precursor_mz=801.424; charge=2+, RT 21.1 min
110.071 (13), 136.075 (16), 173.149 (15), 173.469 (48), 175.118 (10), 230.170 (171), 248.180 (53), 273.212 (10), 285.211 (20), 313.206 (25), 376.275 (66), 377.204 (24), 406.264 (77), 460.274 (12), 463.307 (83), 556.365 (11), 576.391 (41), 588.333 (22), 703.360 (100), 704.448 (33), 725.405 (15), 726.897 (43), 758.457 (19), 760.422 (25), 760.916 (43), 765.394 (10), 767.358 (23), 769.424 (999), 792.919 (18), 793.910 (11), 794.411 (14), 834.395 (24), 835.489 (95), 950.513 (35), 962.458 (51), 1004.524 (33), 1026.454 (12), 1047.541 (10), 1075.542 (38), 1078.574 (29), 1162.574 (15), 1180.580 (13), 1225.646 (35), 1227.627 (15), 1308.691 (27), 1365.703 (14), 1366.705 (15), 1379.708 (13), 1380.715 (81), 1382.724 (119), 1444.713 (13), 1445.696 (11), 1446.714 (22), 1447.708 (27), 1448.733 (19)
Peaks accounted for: 376.28 -> y1 +K(tmt), 463.31 -> y2 +S, 576.39 -> y3 +I, 704.45 -> y4 +Q, 835.49 -> y5 +M, 950.51 -> y6 +D, 1078.57 -> y7 +Q, 1225.65 -> y8 +F, 377.20 -> b1 +(tmt)-M(ox), 767.36 -> b4 +FQD, 1026.45 -> b6 +MQ, 460.27 -> b2-64, 588.33 -> b3-64, 703.36 -> b4-64, 834.40 -> b5-64, 962.46 -> b6-64, 1075.54 -> b7-64, 1162.57 -> b8-64, 769.42 -> precursor-64^2+, 230.17 -> tag ion
Ranked matches: {"(tmt)-M(ox)FQDMQISK(tmt)": 0.99}
PTMs: a TMT 6/10/11-plex tag on the N-terminus, oxidation on M1 and a TMT 6/10/11-plex tag on K9
Formula: C64[13C]8H118N14[15N]2O20S2
Monoisotopic mass: 1600.8359 Da
Matched intensity: 67%
Backbone bonds with an ion: 8 of 8
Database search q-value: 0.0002
Order not fixed by the main ion series: none

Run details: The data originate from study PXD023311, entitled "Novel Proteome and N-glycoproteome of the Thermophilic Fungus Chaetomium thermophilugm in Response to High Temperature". Sample source (organism): Thermochaetoides thermophila. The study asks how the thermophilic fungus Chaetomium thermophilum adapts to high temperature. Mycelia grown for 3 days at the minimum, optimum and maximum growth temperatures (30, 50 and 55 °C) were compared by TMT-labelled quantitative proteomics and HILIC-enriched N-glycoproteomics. The sample: strain: CGMCC 3.17990; material: mycelium; medium: CCM medium; time: 3 days growth; temperature: 30, 50 and 55 °C mixed in one TMT set; fraction: 9. The sample was digested using trypsin. MS2 spectra: HCD, acquired on Q Exactive Plus.